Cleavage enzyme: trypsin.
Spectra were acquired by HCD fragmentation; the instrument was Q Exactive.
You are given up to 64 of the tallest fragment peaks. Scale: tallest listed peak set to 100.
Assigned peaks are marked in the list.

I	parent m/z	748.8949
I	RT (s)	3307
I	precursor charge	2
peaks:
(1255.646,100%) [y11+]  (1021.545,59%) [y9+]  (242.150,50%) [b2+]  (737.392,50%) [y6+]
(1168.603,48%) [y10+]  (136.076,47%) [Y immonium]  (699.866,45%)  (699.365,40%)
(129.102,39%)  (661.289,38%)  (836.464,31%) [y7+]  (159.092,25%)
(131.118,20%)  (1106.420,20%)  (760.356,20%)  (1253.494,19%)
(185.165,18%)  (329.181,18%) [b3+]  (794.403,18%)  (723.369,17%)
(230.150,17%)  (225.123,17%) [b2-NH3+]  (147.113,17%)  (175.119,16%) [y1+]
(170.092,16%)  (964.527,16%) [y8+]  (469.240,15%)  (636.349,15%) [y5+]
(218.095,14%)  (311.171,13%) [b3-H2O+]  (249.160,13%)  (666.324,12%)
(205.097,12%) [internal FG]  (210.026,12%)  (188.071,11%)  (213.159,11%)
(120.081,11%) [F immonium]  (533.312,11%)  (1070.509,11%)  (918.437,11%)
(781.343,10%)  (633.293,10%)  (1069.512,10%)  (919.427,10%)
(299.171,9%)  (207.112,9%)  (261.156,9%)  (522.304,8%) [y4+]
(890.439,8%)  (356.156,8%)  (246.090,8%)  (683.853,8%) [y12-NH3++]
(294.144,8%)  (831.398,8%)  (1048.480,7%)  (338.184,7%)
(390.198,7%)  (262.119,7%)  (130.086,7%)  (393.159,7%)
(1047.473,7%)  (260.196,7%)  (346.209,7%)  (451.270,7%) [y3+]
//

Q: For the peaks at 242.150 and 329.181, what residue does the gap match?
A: Difference 87.031, in line with serine (S) (residue mass 87.032).

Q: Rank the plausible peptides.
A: LQSFGQVTNAYIR - confident

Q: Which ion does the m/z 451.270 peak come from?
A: Ion y3+ is the peak at m/z 451.270: the last 3 residues (YIR), charge 1+.

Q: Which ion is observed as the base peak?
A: It is y11+ at m/z 1255.646: the last 11 residues (SFGQVTNAYIR), charge 1+.

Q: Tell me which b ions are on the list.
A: b2 and b3.